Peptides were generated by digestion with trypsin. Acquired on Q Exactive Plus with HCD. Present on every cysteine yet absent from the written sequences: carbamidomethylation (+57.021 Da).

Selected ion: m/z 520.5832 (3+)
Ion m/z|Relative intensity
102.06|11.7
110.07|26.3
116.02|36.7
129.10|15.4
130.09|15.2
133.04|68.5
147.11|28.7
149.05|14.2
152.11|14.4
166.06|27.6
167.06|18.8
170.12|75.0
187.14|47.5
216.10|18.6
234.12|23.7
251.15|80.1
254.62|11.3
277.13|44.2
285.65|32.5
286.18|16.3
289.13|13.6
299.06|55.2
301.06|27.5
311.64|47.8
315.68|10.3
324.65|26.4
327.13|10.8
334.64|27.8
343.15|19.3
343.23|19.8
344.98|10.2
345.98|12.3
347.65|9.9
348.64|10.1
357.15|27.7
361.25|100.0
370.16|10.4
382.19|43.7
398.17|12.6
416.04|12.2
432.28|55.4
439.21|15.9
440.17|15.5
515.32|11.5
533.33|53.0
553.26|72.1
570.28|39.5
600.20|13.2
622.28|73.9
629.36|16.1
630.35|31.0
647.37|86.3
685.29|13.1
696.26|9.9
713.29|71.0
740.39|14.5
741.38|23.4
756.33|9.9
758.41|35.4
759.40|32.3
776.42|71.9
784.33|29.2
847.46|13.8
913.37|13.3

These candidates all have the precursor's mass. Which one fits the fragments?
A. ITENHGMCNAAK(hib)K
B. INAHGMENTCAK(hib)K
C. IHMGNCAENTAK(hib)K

C fits best.

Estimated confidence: probable
Fragment assignments:
102.06 imm(E)
110.07 imm(H)
129.10 y1-H2O
130.09 y1-NH3
133.04 imm(C(cam))
147.11 y1
216.10 int(NT)
251.15 b2
277.13 b5^2+
286.18 int(AK(hib))
315.68 y5-NH3^2+
343.23 y2-H2O
348.64 b6-NH3^2+
357.15 b6^2+
361.25 y2
382.19 b3
432.28 y3
439.21 b4
515.32 y4-H2O
533.33 y4
553.26 b5
629.36 y5-H2O
630.35 y5-NH3
647.37 y5
685.29 a6
696.26 b6-NH3
713.29 b6
756.33 a7
758.41 y6-H2O
759.40 y6-NH3
776.42 y6
784.33 b7
847.46 y7
913.37 b8